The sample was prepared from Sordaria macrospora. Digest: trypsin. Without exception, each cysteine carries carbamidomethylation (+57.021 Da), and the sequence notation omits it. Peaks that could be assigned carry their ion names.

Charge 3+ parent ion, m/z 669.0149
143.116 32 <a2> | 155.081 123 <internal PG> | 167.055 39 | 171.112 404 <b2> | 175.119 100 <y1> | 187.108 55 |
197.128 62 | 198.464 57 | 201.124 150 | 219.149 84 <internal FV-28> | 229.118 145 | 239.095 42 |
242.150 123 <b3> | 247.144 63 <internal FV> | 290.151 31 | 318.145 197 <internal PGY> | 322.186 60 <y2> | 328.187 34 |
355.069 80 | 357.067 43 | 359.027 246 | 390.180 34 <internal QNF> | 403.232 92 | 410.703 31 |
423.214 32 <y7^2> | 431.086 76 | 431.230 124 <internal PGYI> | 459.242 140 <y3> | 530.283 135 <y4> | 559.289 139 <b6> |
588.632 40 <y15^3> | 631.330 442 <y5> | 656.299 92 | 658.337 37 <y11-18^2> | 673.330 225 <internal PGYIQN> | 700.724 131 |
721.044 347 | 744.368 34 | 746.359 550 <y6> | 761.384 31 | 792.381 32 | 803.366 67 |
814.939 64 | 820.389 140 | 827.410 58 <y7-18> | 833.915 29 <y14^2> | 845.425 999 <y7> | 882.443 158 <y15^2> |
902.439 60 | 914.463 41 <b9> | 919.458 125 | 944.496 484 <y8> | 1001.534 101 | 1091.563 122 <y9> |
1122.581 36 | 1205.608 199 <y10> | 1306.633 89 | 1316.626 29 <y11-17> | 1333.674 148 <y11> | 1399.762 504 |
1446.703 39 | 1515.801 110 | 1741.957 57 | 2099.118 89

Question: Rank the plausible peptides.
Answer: LGAPGYIQNFVVDTAHFR [0.99]